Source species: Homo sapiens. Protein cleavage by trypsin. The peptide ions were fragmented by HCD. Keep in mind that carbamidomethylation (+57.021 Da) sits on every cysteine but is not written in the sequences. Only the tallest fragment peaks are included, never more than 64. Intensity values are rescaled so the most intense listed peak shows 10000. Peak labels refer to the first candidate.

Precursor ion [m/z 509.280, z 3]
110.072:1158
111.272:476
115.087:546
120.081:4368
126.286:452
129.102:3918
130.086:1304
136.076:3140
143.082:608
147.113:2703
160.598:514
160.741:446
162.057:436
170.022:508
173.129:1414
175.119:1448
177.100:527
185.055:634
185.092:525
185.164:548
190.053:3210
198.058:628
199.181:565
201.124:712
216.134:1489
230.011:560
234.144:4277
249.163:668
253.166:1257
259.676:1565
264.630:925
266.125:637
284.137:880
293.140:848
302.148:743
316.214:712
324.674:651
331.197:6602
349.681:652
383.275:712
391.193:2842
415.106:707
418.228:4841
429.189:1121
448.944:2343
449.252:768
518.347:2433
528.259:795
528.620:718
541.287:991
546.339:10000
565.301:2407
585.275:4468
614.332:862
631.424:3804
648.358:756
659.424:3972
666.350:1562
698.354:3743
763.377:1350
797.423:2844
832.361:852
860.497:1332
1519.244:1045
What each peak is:
147.113: y1 +K
234.144: y2 +S
331.197: y3 +P
418.228: y4 +S
565.301: y5 +F
666.350: y6 +T
383.275: b3 +LRI
546.339: b4 +Y
659.424: b5 +I
860.497: b7 +SN
129.102: y1-H2O
130.086: y1-NH3
216.134: y2-H2O
324.674: y6-H2O 2+
253.166: b2-NH3
518.347: a4
631.424: a5
173.129: int. IS-CO
185.092: int. SP
201.124: int. IS
120.081: imm. F
136.076: imm. Y
Suggested sequence: LRIYISNTFSPSK, probability 0.90
Modifications: none
Molecular formula: C70H112N18O20
Species: Homo sapiens
Measured neutral mass: 1524.818 Da